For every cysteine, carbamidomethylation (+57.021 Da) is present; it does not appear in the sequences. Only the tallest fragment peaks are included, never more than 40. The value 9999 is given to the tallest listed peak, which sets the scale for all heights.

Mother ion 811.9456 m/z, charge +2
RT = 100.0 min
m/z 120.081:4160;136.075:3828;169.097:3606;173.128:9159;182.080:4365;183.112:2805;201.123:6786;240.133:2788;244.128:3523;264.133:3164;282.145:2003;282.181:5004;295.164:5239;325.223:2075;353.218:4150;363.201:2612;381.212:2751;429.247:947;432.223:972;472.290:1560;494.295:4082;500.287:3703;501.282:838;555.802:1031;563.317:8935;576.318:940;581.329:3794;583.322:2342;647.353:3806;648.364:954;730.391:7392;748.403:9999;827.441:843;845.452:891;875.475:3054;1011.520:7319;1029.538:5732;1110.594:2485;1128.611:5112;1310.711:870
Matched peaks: 120.081 -> Imm-F, 136.075 -> Imm-Y, 169.097 -> b2+, 173.128 -> LS-CO internal, 182.080 -> y1+, 183.112 -> LS-H2O internal, 201.123 -> LS internal, 240.133 -> b3+, 264.133 -> PPS-H2O internal, 282.145 -> PPS internal, 282.181 -> PAL internal, 295.164 -> y2+, 325.223 -> a4+, 353.218 -> b4+, 381.212 -> PPSV internal, 429.247 -> PALF internal, 472.290 -> a5+, 494.295 -> PPSVL internal, 500.287 -> b5+, 576.318 -> PALFF internal, 581.329 -> PPSVLS internal, 647.353 -> b6+, 730.391 -> b7-H2O+, 748.403 -> b7+, 827.441 -> b8-H2O+, 845.452 -> b8+, 875.475 -> y8+, 1011.520 -> b10-H2O+, 1029.538 -> b10+, 1110.594 -> b11-H2O+, 1128.611 -> b11+, 1310.711 -> b13-H2O+
Call: APALFFTPPSVLSLY (secure)
Mods: none; Elemental formula: C81H119N15O20; Calculated monoisotopic mass: 1621.8756 Da; Precursor error: +0.7 ppm; Share of listed intensity explained: 85%; Cleavages seen: 11 of 14; Species: Phaeodactylum tricornutum; Peptide ends: one end was not made by the enzyme; Residues the ladder does not order: A1-P2, P9-S10, L12-S13

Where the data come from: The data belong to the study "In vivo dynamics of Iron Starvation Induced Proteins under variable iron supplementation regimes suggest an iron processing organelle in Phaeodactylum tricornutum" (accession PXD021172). Origin (species): Phaeodactylum tricornutum. Sample details: material: cells. Protease for the digest: trypsin. What were the spectra measured on? Q Exactive Plus.